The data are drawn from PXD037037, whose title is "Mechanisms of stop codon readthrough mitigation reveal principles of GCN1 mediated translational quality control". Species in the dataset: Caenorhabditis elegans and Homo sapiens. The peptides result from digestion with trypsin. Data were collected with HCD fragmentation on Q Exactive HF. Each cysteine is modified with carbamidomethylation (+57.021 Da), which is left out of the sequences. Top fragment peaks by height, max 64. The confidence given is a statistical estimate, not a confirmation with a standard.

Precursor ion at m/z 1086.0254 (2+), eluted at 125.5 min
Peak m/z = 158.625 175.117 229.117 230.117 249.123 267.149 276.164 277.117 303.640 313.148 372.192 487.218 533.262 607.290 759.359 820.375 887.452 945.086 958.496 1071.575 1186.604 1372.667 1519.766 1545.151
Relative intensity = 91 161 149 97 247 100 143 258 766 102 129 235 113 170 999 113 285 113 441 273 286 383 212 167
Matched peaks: 175.12 y1 | 229.12 LD internal | 249.12 a2 | 276.16 y2 | 277.12 b2 | 372.19 b3-H2O | 487.22 b4-H2O | 533.26 y4 | 759.36 y6 | 887.45 y7 | 958.50 y8 | 1071.58 y9 | 1186.60 y10 | 1372.67 y11 | 1519.77 y12
Top candidate: EFLDFFWDIAKPEQETR
Confidence in the match: secure
Close rivals: none close
Modifications: none; Molecular formula: C102H143N23O30; Precursor error: -0.4 ppm; Matched intensity: 71%; Bond coverage: 11 of 16; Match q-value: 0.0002; Neutral mass: 2170.036 Da